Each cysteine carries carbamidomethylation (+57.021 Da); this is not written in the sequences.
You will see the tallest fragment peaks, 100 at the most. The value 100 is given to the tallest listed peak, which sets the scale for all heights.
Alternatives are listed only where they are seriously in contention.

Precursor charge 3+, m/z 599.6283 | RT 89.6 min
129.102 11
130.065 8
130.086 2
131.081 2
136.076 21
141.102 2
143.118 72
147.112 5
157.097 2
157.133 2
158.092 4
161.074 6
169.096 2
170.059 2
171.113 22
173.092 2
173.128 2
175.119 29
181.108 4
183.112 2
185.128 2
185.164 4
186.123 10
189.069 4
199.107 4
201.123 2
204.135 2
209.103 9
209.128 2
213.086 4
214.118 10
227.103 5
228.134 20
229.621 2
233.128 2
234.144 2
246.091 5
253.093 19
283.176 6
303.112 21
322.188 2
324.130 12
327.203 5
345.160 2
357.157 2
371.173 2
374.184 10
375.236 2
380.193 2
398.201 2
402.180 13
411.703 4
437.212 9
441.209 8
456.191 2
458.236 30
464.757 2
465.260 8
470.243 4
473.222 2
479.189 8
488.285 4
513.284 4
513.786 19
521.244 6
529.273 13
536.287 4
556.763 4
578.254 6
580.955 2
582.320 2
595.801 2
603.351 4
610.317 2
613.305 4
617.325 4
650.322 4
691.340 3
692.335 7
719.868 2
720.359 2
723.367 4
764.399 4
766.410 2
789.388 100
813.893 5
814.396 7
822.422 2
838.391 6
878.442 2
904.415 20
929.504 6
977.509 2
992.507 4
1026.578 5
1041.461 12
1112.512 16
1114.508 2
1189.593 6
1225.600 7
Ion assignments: 175.119 is y1 +R; 458.236 is y4 +PAD; 229.621 is y4^2; 529.273 is y5 +A; 692.335 is y6 +Y; 789.388 is y7 +P; 904.415 is y8 +D; 1041.461 is y9 +H; 521.244 is y9^2; 1112.512 is y10 +A; 556.763 is y10^2; 1225.600 is y11 +I; 613.305 is y11^2; 719.868 is y13^2 +NV; 813.893 is y15^2 +GM; 171.113 is b2 +GL; 228.134 is b3 +G; 473.222 is b5 +MN; 158.092 is y1-NH3; 441.209 is y4-NH3; 456.191 is b5-NH3; 143.118 is a2; 141.102 is internal AP-CO; 157.133 is internal IA-CO; 161.074 is internal GM-CO; 169.096 is internal AP; 181.108 is internal AH-CO; 185.128 is internal IA; 186.123 is internal NV-CO; 189.069 is internal GM; 209.103 is internal AH; 213.086 is internal DP; 214.118 is internal NV; 246.091 is internal MN; 253.093 is internal HD; 303.112 is internal GMN; 322.188 is internal IAH; 324.130 is internal AHD; 327.203 is internal NVI; 345.160 is internal MNV; 402.180 is internal GMNV; 437.212 is internal IAHD; 136.076 is Y immonium; 814.396 is y15^2 isotope
Rank 1: GLGMNVIAHDPYAPADR (very high)
Modified residues: none; Elemental formula: C78H121N23O24S; Error: -2.5 ppm; Matched intensity: 72%; Protein: D-3-phosphoglycerate dehydrogenase (LOC100819264, I1LEI9); Organism: Glycine max; Neutral mass: 1795.863 Da; Order not shown by the fragments: G1-L2, P14-D16

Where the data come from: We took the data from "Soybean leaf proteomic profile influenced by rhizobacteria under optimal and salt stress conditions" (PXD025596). Species of origin: Glycine max. Leaf protein extracted with a plant total protein kit after methanol/acetone washes, tryptic digestion, shotgun LC-MS/MS on Orbitrap, Mascot search against soybean RefSeq. The sample: material: leaf; setting: growth chamber, vermiculite; time: 28 days after planting. Cleaved with trypsin. Instrument | Q Exactive HF.